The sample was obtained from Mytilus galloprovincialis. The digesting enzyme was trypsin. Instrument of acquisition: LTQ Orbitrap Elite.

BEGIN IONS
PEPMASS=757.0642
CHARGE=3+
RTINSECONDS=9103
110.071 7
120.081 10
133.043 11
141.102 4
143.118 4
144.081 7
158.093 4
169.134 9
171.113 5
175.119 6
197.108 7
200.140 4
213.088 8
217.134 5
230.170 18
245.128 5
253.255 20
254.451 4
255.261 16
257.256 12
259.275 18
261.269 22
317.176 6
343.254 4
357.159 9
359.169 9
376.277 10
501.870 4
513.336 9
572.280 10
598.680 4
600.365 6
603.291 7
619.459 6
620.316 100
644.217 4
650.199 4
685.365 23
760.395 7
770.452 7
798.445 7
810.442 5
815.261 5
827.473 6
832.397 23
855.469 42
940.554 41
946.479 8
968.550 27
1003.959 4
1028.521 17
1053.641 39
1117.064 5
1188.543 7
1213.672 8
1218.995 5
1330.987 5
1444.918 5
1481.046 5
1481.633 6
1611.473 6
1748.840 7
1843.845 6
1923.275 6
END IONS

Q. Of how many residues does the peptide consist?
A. A total of 20 residues.

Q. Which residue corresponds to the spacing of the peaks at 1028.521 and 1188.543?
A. The gap equals 160.022 and corresponds to cysteine (C) with carbamidomethylation, which has a residue mass of 160.031.

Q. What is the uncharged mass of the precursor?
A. The neutral mass is 2268.171 Da, from (m/z − 1.00728) × 3.

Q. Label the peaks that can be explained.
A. 120.081 = imm(F) | 133.043 = imm(C(cam)) | 143.118 = internal-IG-CO | 158.093 = y1-NH3+ | 171.113 = internal-IG | 175.119 = y1+ | 213.088 = internal-PD | 245.128 = y2-NH3+ | 357.159 = internal-C[Carbamidomethyl]PV | 359.169 = y3-NH3+ | 572.280 = b5+ | 603.291 = y5-NH3+ | 620.316 = y5+ | 685.365 = b6+ | 770.452 = a7+ | 798.445 = b7+ | 827.473 = a8+ | 832.397 = y7+ | 855.469 = b8+ | 940.554 = a9+ | 968.550 = b9+ | 1028.521 = y9+ | 1188.543 = y10+

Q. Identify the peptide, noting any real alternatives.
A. RQTGELIGLLC[Carbamidomethyl]PVPDPFNSR
Certainty: 0.99